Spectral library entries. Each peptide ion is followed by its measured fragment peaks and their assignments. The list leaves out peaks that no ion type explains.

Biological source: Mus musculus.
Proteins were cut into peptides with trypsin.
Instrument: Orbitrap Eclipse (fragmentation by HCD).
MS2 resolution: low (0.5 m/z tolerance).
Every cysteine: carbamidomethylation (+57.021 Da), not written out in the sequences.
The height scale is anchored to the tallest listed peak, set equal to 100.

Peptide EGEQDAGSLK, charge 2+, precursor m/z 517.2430
187.18	66	b2
298.07	34	b3-H2O
347.20	28	y3
404.28	82	y4
475.29	53	y5
508.38	42	parent-H2O^2
590.41	100	y6
701.38	45	y7-NH3
718.44	45	y7
Est. probability: 0.99

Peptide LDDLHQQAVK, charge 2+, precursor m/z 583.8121
246.13	37	y2
344.09	42	b3
355.67	46	y6^2
412.19	30	y7^2
425.63	24	b7^2
469.70	49	y8^2
527.24	48	y9^2
555.25	23	y5-H2O
573.26	32	y5
574.88	54	parent-H2O^2
710.36	64	y6
722.21	23	b6
921.48	32	b8
938.40	21	y8
1020.48	100	b9
1053.47	25	y9
Est. probability: 0.99

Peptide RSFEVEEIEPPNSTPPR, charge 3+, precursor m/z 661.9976
244.18	4	b2
369.15	10	y3
384.71	10	y7^2
433.33	100	y8^2
439.29	4	b7^2
470.32	4	y4
520.25	7	b4
560.28	3	b9^2
748.35	10	b6
749.28	3	b6 M+1
768.35	16	y7
769.32	6	y7 M+1
849.43	4	a7
865.45	52	y8
866.50	15	y8 M+1
877.43	41	b7
878.38	12	b7 M+1
990.51	15	b8
991.54	7	b8 M+1
994.53	11	y9
Est. probability: 0.99

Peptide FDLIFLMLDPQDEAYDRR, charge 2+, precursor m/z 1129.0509
331.35	52	y2
376.14	25	b3
429.18	15	y3-NH3
471.20	21	b4-H2O
489.22	17	b4
575.75	100	y9^2
636.06	71	b5
749.44	20	b6
809.41	35	y6
880.26	17	b7
993.46	17	b8
998.49	51	y16^2
Est. probability: 0.99

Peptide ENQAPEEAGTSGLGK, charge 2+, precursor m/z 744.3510
204.08	5	y2
226.03	7	b2-H2O
244.07	5	b2
317.15	2	y3
354.12	25	b3-H2O
372.10	15	b3
374.15	4	y4
425.25	6	b4-H2O
443.17	10	b4
461.28	4	y5
523.29	15	b5-NH3 or y11^2
562.31	3	y6
619.35	8	y7
819.45	6	y9
948.46	4	y10
1027.46	7	b10
1045.54	100	y11
1046.53	7	y11 M+1
Est. probability: 0.99